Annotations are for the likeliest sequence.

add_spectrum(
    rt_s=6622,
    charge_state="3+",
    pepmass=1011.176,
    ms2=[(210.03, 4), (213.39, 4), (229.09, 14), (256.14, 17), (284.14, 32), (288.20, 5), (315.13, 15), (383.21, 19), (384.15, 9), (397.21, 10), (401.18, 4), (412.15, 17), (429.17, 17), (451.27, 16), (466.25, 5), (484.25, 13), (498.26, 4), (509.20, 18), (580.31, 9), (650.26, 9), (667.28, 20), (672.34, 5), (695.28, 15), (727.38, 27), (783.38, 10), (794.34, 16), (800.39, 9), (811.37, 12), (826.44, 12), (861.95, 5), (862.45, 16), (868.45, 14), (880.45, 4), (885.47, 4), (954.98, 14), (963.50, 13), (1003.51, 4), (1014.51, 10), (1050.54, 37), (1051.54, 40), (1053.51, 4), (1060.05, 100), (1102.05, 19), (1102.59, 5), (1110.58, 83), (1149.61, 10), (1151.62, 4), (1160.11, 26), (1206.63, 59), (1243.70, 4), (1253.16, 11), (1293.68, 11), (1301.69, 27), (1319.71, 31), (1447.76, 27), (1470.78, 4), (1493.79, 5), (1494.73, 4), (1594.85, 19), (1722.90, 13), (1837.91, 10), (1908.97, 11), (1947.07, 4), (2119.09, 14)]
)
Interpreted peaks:
y(18) 2+: 1060.05
y(19) 2+: 1110.58
y(10): 1206.63
y(18)-NH3 2+: 1051.54
y(8): 1050.54
int. PW: 284.14
y(11): 1319.71
y(5): 727.38
y(22) 2+: 1301.69
y(12): 1447.76
y(20) 2+: 1160.11
int. PWV: 383.21
y(19)-NH3 2+: 1102.05
y(13): 1594.85
b(5)-NH3: 509.20
b(4)-NH3: 412.15
int. PW-CO: 256.14
b(4): 429.17
y(14) 2+ iso1: 862.45
b(7)-NH3: 794.34
y(3): 451.27
b(3): 315.13
b(6)-NH3: 695.28
int. NN: 229.09
y(16) 2+: 954.98
y(18): 2119.09
int. PWVT: 484.25
y(7): 963.50
y(14): 1722.90
y(6): 826.44
b(7): 811.37
y(21) 2+: 1253.16
y(16): 1908.97
y(15): 1837.91
a(7): 783.38
y(9): 1149.61
int. PIAD: 397.21
y(4): 580.31
y(14) 2+: 861.95
y(2): 288.20
int. PIADQF: 672.34
a(4): 401.18
Suggested sequence: AENNPWVTPIADQFQLGVSHVFEYIR at M+1
Certainty: 0.90
Matched intensity: 86%
Cleavages seen: 21 of 25
From protein: Ras suppressor protein 1 (RSU1, Q15404)
Location: 213-238

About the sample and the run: The sample is from Homo sapiens. The sample: material: lung tissue; clinical group: lung adenocarcinoma tumor; method: nanoLC-MS/MS, Q Exactive Plus, data-dependent, label-free. Protein digestion was performed with trypsin. MS2 fragmentation method: HCD.